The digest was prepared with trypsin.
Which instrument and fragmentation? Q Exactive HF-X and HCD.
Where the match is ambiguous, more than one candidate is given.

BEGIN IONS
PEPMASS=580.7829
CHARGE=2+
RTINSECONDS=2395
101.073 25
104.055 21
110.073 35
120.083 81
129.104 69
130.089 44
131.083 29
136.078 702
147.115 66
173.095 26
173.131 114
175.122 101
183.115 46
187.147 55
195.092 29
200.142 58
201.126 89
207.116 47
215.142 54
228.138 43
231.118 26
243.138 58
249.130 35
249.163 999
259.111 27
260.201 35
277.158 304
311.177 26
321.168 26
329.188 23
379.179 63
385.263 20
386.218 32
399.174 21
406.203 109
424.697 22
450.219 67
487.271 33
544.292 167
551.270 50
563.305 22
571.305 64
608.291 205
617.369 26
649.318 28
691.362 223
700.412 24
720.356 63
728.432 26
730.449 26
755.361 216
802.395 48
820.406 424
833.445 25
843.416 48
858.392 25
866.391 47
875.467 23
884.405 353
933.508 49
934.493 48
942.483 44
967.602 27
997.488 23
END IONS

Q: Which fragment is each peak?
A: 175.12 is y(1) +R; 379.18 is y(3) +GM(+15.99); 450.22 is y(4) +A; 551.27 is y(5) +T; 608.29 is y(6) +G; 755.36 is y(7) +F; 884.41 is y(8) +E; 997.49 is y(9) +I; 277.16 is b(2) +YI; 406.20 is b(3) +E; 386.22 is y(4)-CH4SO; 487.27 is y(5)-CH4SO; 544.29 is y(6)-CH4SO; 691.36 is y(7)-CH4SO; 820.41 is y(8)-CH4SO; 866.39 is y(8)-H2O; 249.16 is a(2); 173.10 is internal TA; 215.14 is internal IE-CO; 243.14 is internal IE; 104.06 is immonium M; 120.08 is immonium F; 136.08 is immonium Y

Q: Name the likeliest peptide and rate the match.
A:
#1 YIEFGTAGM(+15.99)R (prob. 0.99)

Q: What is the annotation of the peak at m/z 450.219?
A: At m/z 450.219 the ion is y(4), which denotes the last 4 residues (AGMR), charge 1+.

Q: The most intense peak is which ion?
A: Assignment for m/z 249.163: a(2), i.e. the first 2 residues (YI), charge 1+, minus CO.

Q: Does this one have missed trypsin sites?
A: None were missed.